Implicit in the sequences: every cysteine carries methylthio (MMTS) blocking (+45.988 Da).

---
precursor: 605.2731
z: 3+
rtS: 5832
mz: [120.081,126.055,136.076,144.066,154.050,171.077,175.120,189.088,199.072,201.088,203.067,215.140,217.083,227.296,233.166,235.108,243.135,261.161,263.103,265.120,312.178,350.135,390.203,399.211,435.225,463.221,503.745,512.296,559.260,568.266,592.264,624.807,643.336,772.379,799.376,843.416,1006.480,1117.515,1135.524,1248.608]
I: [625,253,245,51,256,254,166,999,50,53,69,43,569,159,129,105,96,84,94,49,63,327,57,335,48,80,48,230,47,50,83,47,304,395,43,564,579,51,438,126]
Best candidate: SESDFLEYAEMISHR (firm)
Elemental formula: C78H116N20O28S
Theoretical neutral mass: 1812.7989 Da
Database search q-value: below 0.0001
Neutral mass: 1812.797 Da
Residues the ladder does not order: S1-E2, S3-F5
Marked peaks: 120.081 [F immonium]; 136.076 [Y immonium]; 175.120 [y1]; 189.088 [a2]; 199.072 [b2-H2O]; 201.088 [internal-AE]; 203.067 [internal-SD]; 215.140 [internal-LE-CO]; 217.083 [b2]; 233.166 [internal-FL-CO]; 235.108 [internal-YA]; 243.135 [internal-LE]; 261.161 [internal-FL]; 263.103 [internal-DF]; 312.178 [y2]; 350.135 [internal-SDF]; 390.203 [internal-FLE]; 399.211 [y3]; 463.221 [internal-SDFL]; 503.745 [y8^2+]; 512.296 [y4]; 559.260 [y9-H2O^2+]; 568.266 [y9^2+]; 624.807 [y10^2+]; 643.336 [y5]; 772.379 [y6]; 799.376 [y13^2+]; 843.416 [y7]; 1006.480 [y8]; 1117.515 [y9-H2O]; 1135.524 [y9]; 1248.608 [y10]

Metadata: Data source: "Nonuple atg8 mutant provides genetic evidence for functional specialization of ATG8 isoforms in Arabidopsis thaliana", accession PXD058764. The origin of the sample is Arabidopsis thaliana. Conditions of this sample: strain: Col-0; material: seedlings, 7-day-old; extract: streptavidin pull-down of biotinylated proteins, on-bead trypsin digest. Proteins were proteolysed with trypsin. The spectra come from Orbitrap Exploris 480, and fragmentation was by HCD.